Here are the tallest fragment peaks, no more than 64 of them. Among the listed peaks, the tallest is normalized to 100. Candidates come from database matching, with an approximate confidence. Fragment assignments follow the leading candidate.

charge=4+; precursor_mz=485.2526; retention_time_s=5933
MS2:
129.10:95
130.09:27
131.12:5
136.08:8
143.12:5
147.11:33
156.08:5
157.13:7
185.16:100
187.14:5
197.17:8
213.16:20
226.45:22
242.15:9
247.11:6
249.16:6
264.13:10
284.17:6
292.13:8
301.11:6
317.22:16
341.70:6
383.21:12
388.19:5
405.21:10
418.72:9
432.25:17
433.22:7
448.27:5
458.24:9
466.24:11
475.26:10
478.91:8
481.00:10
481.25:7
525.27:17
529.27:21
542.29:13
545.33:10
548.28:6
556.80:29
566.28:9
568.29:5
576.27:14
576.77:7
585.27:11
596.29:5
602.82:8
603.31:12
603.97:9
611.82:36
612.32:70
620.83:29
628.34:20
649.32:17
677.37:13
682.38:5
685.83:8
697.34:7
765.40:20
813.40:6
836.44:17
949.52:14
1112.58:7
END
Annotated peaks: 147.11 [y1], 317.22 [y3], 432.25 [y4], 545.33 [y5], 682.38 [y6], 341.70 [y6++], 585.27 [y10++], 649.32 [y11++], 433.22 [y11+++], 466.24 [y12+++], 813.40 [y14++], 566.28 [y15+++], 603.97 [y16+++], 542.29 [b5], 697.34 [b12++], 129.10 [y1-H2O], 130.09 [y1-NH3], 576.27 [y10-H2O++], 576.77 [y10-NH3++], 525.27 [b5-NH3], 481.00 [p-NH3++++], 301.11 [AND internal], 481.25 [p-NH3++++ isotope]
Best hit: KLANDVKENEDHLN(deam)GLK
Probability: 0.99
Other possibilities: n/a
Modified residues: deamidation on N14
Molecular formula: C82H136N24O30
Precursor mass error: -2.1 ppm
Explained intensity: 37%
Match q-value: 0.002
From protein: Laminin subunit alpha-2 (LAMA2, P24043)
Position in protein: 1983-1999
Organism: Homo sapiens
Observed mass: 1936.981 Da

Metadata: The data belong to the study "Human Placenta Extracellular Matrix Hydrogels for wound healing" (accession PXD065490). The sample was prepared from Homo sapiens. Cleavage enzyme: trypsin. Measured on Orbitrap Exploris 480.